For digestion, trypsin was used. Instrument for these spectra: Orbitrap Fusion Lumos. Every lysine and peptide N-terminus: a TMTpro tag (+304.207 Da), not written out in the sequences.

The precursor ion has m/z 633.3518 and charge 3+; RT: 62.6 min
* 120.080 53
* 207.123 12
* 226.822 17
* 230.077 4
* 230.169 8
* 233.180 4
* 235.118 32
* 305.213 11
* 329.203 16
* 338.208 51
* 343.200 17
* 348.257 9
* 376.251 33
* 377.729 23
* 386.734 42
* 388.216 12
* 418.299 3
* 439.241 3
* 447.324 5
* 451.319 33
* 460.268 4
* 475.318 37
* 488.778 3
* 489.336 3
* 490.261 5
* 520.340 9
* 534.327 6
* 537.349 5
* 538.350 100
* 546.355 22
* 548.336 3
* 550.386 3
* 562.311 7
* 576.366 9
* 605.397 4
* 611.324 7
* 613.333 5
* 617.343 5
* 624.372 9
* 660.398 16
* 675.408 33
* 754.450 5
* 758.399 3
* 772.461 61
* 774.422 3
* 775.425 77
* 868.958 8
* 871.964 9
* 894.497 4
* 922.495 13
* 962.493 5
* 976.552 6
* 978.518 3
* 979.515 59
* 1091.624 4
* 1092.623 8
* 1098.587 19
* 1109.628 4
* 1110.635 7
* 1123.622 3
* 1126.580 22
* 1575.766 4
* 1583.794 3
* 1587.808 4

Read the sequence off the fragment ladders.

Converting the precursor at m/z 633.3518 (3+) to neutral mass gives 1897.034 Da.

y ladder, starting at 19.018 for water plus a proton, read from the C-terminus:
y1 451.319: +432.301 = K(+304.21)
y2 538.350: +87.031 = S
y3 675.408: +137.058 = H
y4 772.461: +97.053 = P
y6 976.552: +204.091 = perhaps F + G (order unknown)
y7 1123.622: +147.070 = F
MH+ - last y ion: 774.42 = a stretch that the mass alone does not identify

b ions, from the N-terminus, starting at a proton (1.007):
b1 376.251: +375.244 = A with the terminal +304.21
b2 475.318: +99.067 = V
b3 546.355: +71.037 = A
b4 660.398: +114.043 = N
b5 775.425: +115.027 = D
b6 922.495: +147.070 = F
b7 979.515: +57.020 = G
b8 1126.580: +147.065 = F

The peptide assignment is AVANDFGFPHSK, for which the calculated mass is 1897.034 Da.

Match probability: 99%
Fragment annotation: 451.319 -> y(1); 538.350 -> y(2); 675.408 -> y(3); 338.208 -> y(3)(2+); 772.461 -> y(4); 386.734 -> y(4)(2+); 460.268 -> y(5)(2+); 976.552 -> y(6); 488.778 -> y(6)(2+); 1123.622 -> y(7); 562.311 -> y(7)(2+); 376.251 -> b(1); 475.318 -> b(2); 546.355 -> b(3); 660.398 -> b(4); 775.425 -> b(5); 922.495 -> b(6); 979.515 -> b(7); 1126.580 -> b(8); 520.340 -> y(2)-18; 329.203 -> y(3)-18(2+); 754.450 -> y(4)-18; 377.729 -> y(4)-18(2+); 758.399 -> b(5)-17; 962.493 -> b(7)-17; 348.257 -> a(1); 447.324 -> a(2); 894.497 -> a(6); 1098.587 -> a(8); 207.123 -> int(PH-28); 230.077 -> int(ND); 235.118 -> int(PH); 120.080 -> Imm-F; 305.213 -> tag ion